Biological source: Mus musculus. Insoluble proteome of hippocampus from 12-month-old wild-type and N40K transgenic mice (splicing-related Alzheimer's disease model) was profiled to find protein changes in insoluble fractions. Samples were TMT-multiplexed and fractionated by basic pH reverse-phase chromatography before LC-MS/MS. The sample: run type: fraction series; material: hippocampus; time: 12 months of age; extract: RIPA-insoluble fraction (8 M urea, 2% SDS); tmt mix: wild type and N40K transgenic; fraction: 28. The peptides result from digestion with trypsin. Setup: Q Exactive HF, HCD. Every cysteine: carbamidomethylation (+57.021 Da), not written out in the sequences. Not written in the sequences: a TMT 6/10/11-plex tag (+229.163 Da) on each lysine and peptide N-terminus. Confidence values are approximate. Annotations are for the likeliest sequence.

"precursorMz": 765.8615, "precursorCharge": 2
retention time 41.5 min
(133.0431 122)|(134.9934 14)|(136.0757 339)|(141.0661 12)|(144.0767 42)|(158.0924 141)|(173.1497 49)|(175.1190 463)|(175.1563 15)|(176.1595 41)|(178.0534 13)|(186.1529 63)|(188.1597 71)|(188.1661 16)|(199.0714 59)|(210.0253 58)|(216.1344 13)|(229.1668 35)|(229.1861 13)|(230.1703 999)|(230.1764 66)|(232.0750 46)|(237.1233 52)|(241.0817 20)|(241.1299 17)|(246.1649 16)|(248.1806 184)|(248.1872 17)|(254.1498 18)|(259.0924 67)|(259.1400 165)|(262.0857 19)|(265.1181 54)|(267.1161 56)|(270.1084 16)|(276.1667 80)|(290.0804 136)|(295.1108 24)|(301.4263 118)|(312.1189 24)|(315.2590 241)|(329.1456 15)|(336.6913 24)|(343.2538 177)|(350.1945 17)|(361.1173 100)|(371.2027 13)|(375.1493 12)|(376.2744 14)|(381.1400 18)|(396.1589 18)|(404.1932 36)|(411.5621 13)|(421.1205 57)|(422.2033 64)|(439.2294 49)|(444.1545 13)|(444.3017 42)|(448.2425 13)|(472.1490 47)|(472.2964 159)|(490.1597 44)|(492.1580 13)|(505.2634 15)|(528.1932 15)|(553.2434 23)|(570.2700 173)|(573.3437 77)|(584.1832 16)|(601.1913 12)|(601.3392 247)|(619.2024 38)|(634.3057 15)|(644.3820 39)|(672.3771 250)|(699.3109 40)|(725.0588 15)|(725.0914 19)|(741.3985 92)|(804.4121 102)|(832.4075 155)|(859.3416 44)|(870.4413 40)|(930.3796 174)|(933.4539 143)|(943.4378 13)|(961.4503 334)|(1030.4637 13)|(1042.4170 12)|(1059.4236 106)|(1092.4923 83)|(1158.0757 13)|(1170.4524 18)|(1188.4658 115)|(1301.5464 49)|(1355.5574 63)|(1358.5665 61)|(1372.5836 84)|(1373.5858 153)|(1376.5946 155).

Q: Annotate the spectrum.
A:
whole tag 230.17
y1 175.12
imm. Y 136.08
b6 961.45
b4 672.38
b3 601.34
a1 315.26
b1 343.25
y7 930.38
y4 570.27
y2-NH3 259.14
b2 472.30
b5 832.41
a6 933.45
y1-NH3 158.09
internal CE 290.08
imm. C(cam) 133.04
y9 1188.47
y8 1059.42
a5 804.41
internal EAC 361.12
b7 1092.49
y2 276.17
a3 573.34
internal EE 259.09
y3-NH3 422.20
internal CEM 421.12
internal MY-CO 267.12
internal YT 265.12
internal YT-CO 237.12
y3 439.23
internal AC 232.08
internal EEAC 490.16
y6 859.34
a2 444.30
y5 699.31
a4 644.38
internal MY 295.11
y4-NH3 553.24
internal EE-H2O 241.08
internal CE-CO 262.09
internal MYT 396.16
y9-H2O 1170.45
internal CEMY 584.18
b6-H2O 943.44
internal ACEM 492.16

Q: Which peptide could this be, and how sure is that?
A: IEEACEMYTR, 99%

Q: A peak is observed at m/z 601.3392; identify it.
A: The annotation at m/z 601.3392 is b3, which stands for the first 3 residues (IEE), charge 1+.